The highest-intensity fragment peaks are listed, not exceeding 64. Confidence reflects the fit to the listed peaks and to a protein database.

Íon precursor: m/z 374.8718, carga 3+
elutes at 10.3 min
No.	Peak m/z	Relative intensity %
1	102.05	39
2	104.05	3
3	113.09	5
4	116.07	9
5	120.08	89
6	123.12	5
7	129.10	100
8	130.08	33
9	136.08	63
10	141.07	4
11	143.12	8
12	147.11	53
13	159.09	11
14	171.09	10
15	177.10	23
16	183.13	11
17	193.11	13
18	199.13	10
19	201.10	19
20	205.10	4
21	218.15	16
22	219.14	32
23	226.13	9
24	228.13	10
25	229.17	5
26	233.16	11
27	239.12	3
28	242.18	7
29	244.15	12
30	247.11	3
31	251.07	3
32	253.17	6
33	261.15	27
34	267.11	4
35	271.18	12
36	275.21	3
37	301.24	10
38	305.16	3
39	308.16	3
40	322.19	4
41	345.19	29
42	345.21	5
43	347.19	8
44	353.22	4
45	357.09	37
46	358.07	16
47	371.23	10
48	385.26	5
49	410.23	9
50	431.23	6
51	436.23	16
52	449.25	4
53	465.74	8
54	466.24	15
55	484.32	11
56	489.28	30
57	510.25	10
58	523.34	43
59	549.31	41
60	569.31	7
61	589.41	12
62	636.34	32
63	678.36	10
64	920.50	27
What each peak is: 147.11 is y1 +K, 218.15 is y2 +A, 347.19 is y3 +E, 510.25 is y4 +Y, 242.18 is b2 +KL, 371.23 is b3 +E, 484.32 is b4 +L, 129.10 is y1-H2O, 353.22 is b3-H2O, 102.05 is immonium E, 136.08 is immonium Y
Suggested sequence: KLELEYEAK
Estimated probability: 0.99
Modifications: none
Chemical formula: C51H83N11O17
Calculated mass: 1121.5968 Da
Error: -2.9 ppm
Bonds covered: 7 of 8
Neutral mass: 1121.594 Da

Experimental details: The enzyme used for digestion was trypsin.